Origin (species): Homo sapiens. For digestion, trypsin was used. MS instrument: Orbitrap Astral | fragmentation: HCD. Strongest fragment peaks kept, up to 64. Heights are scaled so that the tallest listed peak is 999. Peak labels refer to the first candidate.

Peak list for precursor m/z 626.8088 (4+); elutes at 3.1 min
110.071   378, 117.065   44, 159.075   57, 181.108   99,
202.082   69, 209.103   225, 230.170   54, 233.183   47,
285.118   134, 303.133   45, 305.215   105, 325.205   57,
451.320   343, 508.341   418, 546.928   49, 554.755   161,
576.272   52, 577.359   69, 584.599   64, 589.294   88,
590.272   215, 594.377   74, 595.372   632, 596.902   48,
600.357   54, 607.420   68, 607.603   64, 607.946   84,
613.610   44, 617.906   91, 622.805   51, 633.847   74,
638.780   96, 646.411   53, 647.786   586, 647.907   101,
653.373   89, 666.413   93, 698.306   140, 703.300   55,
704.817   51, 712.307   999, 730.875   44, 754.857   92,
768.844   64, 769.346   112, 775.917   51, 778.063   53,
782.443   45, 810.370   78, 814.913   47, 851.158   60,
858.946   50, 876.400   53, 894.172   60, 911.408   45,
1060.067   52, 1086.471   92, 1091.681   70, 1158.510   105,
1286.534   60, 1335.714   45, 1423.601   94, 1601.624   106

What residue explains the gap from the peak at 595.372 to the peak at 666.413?
The observed gap, 71.041, agrees with the residue mass of alanine (A), 71.037.

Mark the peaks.
451.320 y1 | 508.341 y2 | 595.372 y3 | 666.413 y4 | 209.103 b2 | 554.755 b9++ | 590.272 b10++ | 647.786 b11++ | 1423.601 b12 | 712.307 b12++ | 768.844 b13++ | 876.400 b15++ | 584.599 b15+++ | 613.610 b16+++ | 577.359 y3-H2O | 638.780 b11-H2O++ | 703.300 b12-H2O++ | 810.370 b14-H2O++ | 911.408 b16-NH3++ | 181.108 a2 | 159.075 internal SA | 202.082 internal NS | 110.071 imm. H | 305.215 cleaved tag | 769.346 b13++ M+1

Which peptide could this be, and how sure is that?
HAEQERDELADEITNSASGK[TMTpro]
Probability correct: 99%

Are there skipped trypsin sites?
1: after R6.

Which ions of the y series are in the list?
y1, y2, y3 and y4.